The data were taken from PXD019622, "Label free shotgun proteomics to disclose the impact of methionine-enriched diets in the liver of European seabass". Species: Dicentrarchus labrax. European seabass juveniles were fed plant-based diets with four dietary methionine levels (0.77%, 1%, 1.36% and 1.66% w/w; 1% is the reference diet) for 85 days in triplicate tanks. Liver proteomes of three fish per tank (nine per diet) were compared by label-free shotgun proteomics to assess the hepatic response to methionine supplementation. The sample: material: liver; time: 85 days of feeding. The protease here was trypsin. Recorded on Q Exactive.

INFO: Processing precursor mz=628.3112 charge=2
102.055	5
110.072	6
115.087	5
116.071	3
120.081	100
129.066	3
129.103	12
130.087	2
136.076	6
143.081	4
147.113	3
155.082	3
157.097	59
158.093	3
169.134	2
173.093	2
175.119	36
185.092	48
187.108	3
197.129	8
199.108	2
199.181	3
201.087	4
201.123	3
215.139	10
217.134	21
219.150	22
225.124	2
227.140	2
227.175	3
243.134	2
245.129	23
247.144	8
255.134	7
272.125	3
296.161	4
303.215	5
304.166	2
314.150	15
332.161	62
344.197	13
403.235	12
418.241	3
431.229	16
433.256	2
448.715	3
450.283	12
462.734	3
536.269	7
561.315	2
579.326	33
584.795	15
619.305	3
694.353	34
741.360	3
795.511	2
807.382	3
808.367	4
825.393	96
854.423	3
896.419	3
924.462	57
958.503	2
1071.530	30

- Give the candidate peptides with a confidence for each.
  SPFVMDEFKR
Estimated confidence: 99%

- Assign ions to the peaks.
  imm. E at 102.055 | imm. F at 120.081 | a2 at 157.097 | y1-NH3 at 158.093 | y1 at 175.119 | b2 at 185.092 | PF-CO internal at 217.134 | FV-CO internal at 219.150 | PF internal at 245.129 | FV internal at 247.144 | y2 at 303.215 | a3 at 304.166 | b3-H2O at 314.150 | b3 at 332.161 | PFV internal at 344.197 | a4 at 403.235 | b4 at 431.229 | y3-NH3 at 433.256 | y3 at 450.283 | y7^2+ at 462.734 | y8^2+ at 536.269 | y4-H2O at 561.315 | y4 at 579.326 | y9^2+ at 584.795 | parent-H2O^2+ at 619.305 | y5 at 694.353 | y6-H2O at 807.382 | y6-NH3 at 808.367 | y6 at 825.393 | y7 at 924.462 | y8 at 1071.530

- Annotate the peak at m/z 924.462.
  What appears at m/z 924.462 is y7, namely the last 7 residues (VMDEFKR), charge 1+.

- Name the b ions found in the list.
  b2, b3 and b4.